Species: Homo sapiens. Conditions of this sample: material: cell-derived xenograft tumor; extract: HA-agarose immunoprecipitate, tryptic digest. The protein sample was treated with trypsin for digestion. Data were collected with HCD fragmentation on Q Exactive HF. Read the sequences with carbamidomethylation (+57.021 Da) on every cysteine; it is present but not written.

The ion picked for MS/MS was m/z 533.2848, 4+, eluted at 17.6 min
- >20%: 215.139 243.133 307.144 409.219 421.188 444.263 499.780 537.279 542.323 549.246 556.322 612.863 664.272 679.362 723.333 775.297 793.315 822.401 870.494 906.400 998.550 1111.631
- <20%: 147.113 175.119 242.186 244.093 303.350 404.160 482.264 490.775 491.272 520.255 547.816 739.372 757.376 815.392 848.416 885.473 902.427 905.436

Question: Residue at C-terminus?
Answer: Lysine [K].

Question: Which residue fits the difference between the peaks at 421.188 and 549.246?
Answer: The gap comes to 128.058. The residue that fits is glutamine (Q), residue mass 128.059.

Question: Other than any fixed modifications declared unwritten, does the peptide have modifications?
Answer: None.

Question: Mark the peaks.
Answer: 147.11: y1 | 307.14: y2 | 421.19: y3 | 549.25: y4 | 664.27: y5 | 793.32: y6 | 906.40: y7 | 242.19: b2 | 870.49: b7 | 998.55: b8 | 499.78: b8(2+) | 1111.63: b9 | 556.32: b9(2+) | 612.86: b10(2+) | 404.16: y3-NH3 | 775.30: y6-H2O | 490.78: b8-H2O(2+) | 491.27: b8-NH3(2+) | 215.14: int(LE-CO) | 243.13: int(LE) | 244.09: int(DQ)

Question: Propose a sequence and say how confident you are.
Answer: LKKLEEEQIILEDQNCK
Match confidence: 0.99